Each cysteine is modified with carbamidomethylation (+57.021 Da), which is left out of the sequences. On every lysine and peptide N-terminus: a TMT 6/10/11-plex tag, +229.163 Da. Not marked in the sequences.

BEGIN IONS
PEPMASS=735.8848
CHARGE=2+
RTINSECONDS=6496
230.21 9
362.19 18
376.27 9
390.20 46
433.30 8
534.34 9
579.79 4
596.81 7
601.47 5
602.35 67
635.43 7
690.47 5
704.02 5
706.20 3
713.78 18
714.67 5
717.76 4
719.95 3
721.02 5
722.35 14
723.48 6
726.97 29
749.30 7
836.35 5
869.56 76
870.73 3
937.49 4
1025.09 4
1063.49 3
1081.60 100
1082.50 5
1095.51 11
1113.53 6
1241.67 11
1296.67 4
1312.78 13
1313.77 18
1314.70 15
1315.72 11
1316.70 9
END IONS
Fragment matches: 376.27 is y1 +K; 433.30 is y2 +G; 534.34 is y3 +T; 635.43 is y4 +T; 722.35 is y5 +S; 869.56 is y6 +F; 1081.60 is y8 +PD; 390.20 is b1 +C; 602.35 is b3 +PD; 749.30 is b4 +F; 836.35 is b5 +S; 937.49 is b6 +T; 1095.51 is b8 +TG; 1063.49 is y8-H2O; 362.19 is a1; 726.97 is p-H2O^2; 723.48 is y5 iso1; 870.73 is y6 iso1; 1082.50 is y8 iso1
Proposed peptide: CPDFSTTGK
Confidence in the match: near certain, 99%
Monoisotopic mass: 1469.7590 Da | Error: -2.7 ppm | Matched intensity: 72% | Bond coverage: 7 of 8 | Protein: Flavin-containing monooxygenase 3 (Fmo3, Q9EQ76) | Residues: 116-124 | Protein's organism: Rattus norvegicus | Stretches of unproven order: P2-D3

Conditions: The sample was prepared from Rattus norvegicus. Sample conditions: strain: Han Wistar (RjHan:WI); time: 12 weeks on diet; diet: CDAA and CSAA animals mixed in one TMT plex. The proteins underwent trypsin digestion. Fragmentation was carried out by CID, with Orbitrap Fusion Lumos as the instrument. Fragment m/z values are accurate only to about 0.5.